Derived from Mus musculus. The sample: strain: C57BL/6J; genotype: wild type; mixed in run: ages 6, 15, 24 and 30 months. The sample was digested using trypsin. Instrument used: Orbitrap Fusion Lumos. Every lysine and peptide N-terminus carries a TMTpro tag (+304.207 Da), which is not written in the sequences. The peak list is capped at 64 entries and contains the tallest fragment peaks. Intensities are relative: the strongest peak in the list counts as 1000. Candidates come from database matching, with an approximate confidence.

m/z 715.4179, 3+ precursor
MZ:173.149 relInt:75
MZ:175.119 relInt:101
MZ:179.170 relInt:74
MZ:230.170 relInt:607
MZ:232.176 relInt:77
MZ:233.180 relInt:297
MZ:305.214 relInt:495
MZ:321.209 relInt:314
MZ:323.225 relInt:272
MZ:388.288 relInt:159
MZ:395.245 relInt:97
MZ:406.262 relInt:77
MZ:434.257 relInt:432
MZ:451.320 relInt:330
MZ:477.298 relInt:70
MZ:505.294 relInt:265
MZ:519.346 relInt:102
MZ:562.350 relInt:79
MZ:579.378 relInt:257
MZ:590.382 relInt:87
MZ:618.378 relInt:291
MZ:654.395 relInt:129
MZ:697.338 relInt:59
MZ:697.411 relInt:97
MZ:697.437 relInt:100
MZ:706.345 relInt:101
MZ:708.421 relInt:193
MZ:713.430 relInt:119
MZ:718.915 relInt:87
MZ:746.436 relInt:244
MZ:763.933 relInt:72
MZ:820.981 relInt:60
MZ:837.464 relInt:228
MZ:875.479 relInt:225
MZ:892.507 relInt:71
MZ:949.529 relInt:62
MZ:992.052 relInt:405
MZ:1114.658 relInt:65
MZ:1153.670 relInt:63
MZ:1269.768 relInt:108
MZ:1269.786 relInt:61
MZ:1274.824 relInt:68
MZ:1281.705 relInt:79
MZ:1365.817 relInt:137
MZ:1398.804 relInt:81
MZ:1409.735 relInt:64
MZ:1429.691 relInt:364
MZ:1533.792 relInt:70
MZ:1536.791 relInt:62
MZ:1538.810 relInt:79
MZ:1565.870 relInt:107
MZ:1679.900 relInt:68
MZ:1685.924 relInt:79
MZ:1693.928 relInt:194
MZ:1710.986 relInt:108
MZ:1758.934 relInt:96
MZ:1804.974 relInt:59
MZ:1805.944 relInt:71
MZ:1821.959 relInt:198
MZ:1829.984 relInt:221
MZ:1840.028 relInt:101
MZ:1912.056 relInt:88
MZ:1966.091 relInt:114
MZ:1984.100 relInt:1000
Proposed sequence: EALQEKEEQK
Confidence: 99%
Chemical formula: C75[13C]21H161N17[15N]6O30
Precursor mass error: +0.6 ppm
Matched intensity: 39%
Source protein: Splicing factor 3B subunit 2 (Sf3b2, Q3UJB0)
Position in protein: 521-530
Stretches of unproven order: none
Matched peaks:
MZ:173.149 relInt:75 id:?
MZ:175.119 relInt:101 id:?
MZ:179.170 relInt:74 id:?
MZ:230.170 relInt:607 id:?
MZ:232.176 relInt:77 id:?
MZ:233.180 relInt:297 id:?
MZ:305.214 relInt:495 id:whole tag
MZ:321.209 relInt:314 id:?
MZ:323.225 relInt:272 id:?
MZ:388.288 relInt:159 id:?
MZ:395.245 relInt:97 id:?
MZ:406.262 relInt:77 id:a1
MZ:434.257 relInt:432 id:b1
MZ:451.320 relInt:330 id:y1
MZ:477.298 relInt:70 id:a2
MZ:505.294 relInt:265 id:b2
MZ:519.346 relInt:102 id:?
MZ:562.350 relInt:79 id:y2-NH3
MZ:579.378 relInt:257 id:y2
MZ:590.382 relInt:87 id:a3
MZ:618.378 relInt:291 id:b3
MZ:654.395 relInt:129 id:b6++
MZ:697.338 relInt:59 id:?
MZ:697.411 relInt:97 id:?
MZ:697.437 relInt:100 id:?
MZ:706.345 relInt:101 id:?
MZ:708.421 relInt:193 id:y3
MZ:713.430 relInt:119 id:?
MZ:718.915 relInt:87 id:b7++
MZ:746.436 relInt:244 id:b4
MZ:763.933 relInt:72 id:y7++
MZ:820.981 relInt:60 id:?
MZ:837.464 relInt:228 id:y4
MZ:875.479 relInt:225 id:b5
MZ:892.507 relInt:71 id:?
MZ:949.529 relInt:62 id:?
MZ:992.052 relInt:405 id:?
MZ:1114.658 relInt:65 id:?
MZ:1153.670 relInt:63 id:?
MZ:1269.768 relInt:108 id:y5
MZ:1269.786 relInt:61 id:?
MZ:1274.824 relInt:68 id:?
MZ:1281.705 relInt:79 id:?
MZ:1365.817 relInt:137 id:?
MZ:1398.804 relInt:81 id:y6
MZ:1409.735 relInt:64 id:?
MZ:1429.691 relInt:364 id:?
MZ:1533.792 relInt:70 id:?
MZ:1536.791 relInt:62 id:?
MZ:1538.810 relInt:79 id:?
MZ:1565.870 relInt:107 id:b8
MZ:1679.900 relInt:68 id:?
MZ:1685.924 relInt:79 id:?
MZ:1693.928 relInt:194 id:b9
MZ:1710.986 relInt:108 id:y9
MZ:1758.934 relInt:96 id:?
MZ:1804.974 relInt:59 id:?
MZ:1805.944 relInt:71 id:?
MZ:1821.959 relInt:198 id:?
MZ:1829.984 relInt:221 id:?
MZ:1840.028 relInt:101 id:?
MZ:1912.056 relInt:88 id:?
MZ:1966.091 relInt:114 id:?
MZ:1984.100 relInt:1000 id:?